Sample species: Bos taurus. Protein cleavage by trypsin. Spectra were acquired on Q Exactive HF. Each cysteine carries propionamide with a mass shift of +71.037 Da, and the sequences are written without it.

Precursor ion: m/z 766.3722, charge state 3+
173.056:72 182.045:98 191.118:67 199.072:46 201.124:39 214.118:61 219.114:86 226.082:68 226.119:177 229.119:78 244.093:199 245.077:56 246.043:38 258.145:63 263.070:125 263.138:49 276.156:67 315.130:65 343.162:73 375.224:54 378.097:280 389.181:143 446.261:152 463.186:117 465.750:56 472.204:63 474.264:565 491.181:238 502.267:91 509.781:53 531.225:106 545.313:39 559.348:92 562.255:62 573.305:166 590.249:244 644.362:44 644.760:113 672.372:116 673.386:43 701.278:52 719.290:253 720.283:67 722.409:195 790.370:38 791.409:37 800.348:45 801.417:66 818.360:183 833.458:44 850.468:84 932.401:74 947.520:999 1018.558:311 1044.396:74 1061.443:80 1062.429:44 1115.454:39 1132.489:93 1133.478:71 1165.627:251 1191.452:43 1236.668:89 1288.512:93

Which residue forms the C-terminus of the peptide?
K = lysine.

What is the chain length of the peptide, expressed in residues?
It contains 20 residues.

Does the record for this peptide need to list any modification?
Yes, oxidation on M2.

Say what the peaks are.
mz,ion
191.118,internal AF-CO
199.072,b2-CH4SO
201.124,internal DL-CO
214.118,internal VN
219.114,internal AF
226.082,internal NE-H2O
226.119,internal PQ
229.119,internal DL
244.093,internal NE
258.145,y2-H2O
263.070,b2
276.156,y2
315.130,internal NEA
343.162,internal EVN
375.224,y3
378.097,b3
389.181,internal PQY
446.261,y4
463.186,a4
465.750,y8-NH3++
472.204,internal EVNE
474.264,y8++
491.181,b4
502.267,internal PQYL
509.781,y9++
559.348,y5
562.255,a5
573.305,internal PQYLA
590.249,b5
672.372,internal PQYLAV
701.278,b6-H2O
719.290,b6
722.409,y6
790.370,a7
800.348,b7-H2O
818.360,b7
850.468,y7
932.401,b8
947.520,y8
1018.558,y9
1061.443,b9
1115.454,b10-NH3
1132.489,b10
1165.627,y10
1236.668,y11

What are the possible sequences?
1. DM[+15.9949]DLVEVNEAFAPQYLAVEK, probability 99%

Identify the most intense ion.
The signal at m/z 947.520 is annotated y8: the last 8 residues (PQYLAVEK), charge 1+.

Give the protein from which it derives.
3-ketoacyl-CoA thiolase, mitochondrial (ACAA2, Q3T0R7), residues 313 to 332.